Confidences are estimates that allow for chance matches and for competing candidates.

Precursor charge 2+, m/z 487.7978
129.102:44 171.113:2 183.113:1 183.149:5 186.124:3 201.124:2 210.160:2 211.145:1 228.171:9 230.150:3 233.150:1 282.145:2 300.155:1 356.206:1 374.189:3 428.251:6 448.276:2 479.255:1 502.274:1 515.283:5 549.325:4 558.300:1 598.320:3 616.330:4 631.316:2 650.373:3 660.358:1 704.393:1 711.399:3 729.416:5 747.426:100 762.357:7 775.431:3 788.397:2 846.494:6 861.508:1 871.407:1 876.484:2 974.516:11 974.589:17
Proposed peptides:
  KVPTTKSTL | 0.99
Modified residues: none
Calculated mass: 973.5808 Da
Backbone bonds with an ion: 6 of 8
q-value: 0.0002
Source protein: Myosin phosphatase Rho-interacting protein (MPRIP, Q6WCQ1)
Species: Homo sapiens
Measured neutral mass: 973.581 Da
Stretches of unproven order: K6-S7, T8-L9
Peak labels:
129.102 44 n/a
171.113 2 n/a
183.113 1 n/a
183.149 5 n/a
186.124 3 n/a
201.124 2 n/a
210.160 2 b(2)-H2O
211.145 1 b(2)-NH3
228.171 9 b(2)
230.150 3 int. TK
233.150 1 y(2)
282.145 2 int. PTT-H2O
300.155 1 int. PTT
356.206 1 n/a
374.189 3 n/a
428.251 6 int. PTTK
448.276 2 y(4)
479.255 1 n/a
502.274 1 n/a
515.283 5 int. PTTKS
549.325 4 y(5)
558.300 1 n/a
598.320 3 n/a
616.330 4 int. PTTKST
631.316 2 n/a
650.373 3 y(6)
660.358 1 n/a
704.393 1 n/a
711.399 3 n/a
729.416 5 y(7)-H2O
747.426 100 y(7)
762.357 7 n/a
775.431 3 n/a
788.397 2 n/a
846.494 6 y(8)
861.508 1 n/a
871.407 1 n/a
876.484 2 n/a
974.516 11 n/a
974.589 17 parent

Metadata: The sample under study is from Homo sapiens. Sample details: material: primary tumor tissue (colon); clinical group: colorectal adenocarcinoma; extract: HLA class I peptides (W6/32 immunoprecipitation). Undigested sample; no protease applied. Spectra were acquired on Orbitrap Ascend.